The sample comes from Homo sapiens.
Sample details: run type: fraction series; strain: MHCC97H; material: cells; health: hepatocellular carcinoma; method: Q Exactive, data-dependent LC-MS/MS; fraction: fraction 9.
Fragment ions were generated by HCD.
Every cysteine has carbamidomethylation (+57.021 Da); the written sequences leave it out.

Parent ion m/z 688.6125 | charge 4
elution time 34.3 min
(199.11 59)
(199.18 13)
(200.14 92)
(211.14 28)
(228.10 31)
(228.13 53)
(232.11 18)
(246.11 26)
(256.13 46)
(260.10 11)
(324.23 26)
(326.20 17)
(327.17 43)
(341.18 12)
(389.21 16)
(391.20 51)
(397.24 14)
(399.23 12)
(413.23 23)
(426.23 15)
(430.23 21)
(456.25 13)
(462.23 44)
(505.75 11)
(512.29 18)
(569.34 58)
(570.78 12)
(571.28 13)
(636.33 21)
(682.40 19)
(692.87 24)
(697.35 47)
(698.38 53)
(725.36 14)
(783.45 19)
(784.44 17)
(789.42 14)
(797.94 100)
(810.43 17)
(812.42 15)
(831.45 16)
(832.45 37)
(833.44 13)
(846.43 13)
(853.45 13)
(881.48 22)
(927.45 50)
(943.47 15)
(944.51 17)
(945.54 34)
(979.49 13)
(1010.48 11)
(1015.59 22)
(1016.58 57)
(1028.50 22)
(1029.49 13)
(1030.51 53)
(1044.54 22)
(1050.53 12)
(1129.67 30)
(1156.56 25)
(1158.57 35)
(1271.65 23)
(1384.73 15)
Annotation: 413.23 is y3+ +THR | 512.29 is y4+ +V | 682.40 is y6+ +GL | 228.13 is y6+++ | 783.45 is y7+ +T | 943.47 is y8+ +C | 1030.51 is y9+ +S | 1158.57 is y10+ +Q | 1271.65 is y11+ +L | 636.33 is y11++ | 1384.73 is y12+ +L | 692.87 is y12++ | 797.94 is y14++ +PI | 399.23 is b3+ +RLE | 456.25 is b4+ +G | 569.34 is b5+ +I | 698.38 is b6+ +E | 812.42 is b7+ +N | 927.45 is b8+ +D | 1028.50 is b9+ +T | 1156.56 is b10+ +Q | 570.78 is y10-H2O++ | 571.28 is y10-NH3++ | 789.42 is y14-NH3++ | 853.45 is y15-NH3++ | 341.18 is b6-NH3++ | 1010.48 is b9-H2O+ | 505.75 is b9-H2O++ | 211.14 is internal-PI | 324.23 is internal-PIL | 327.17 is internal-TQP
Match: RLEGIENDTQPILLQSCTGLVTHR picked at isotope +1 - 0.90
Share of listed intensity explained: 49% | Cleavages seen: 17 of 23 | Organism: Homo sapiens | Precursor neutral mass: 2750.421 Da (M+1 peak)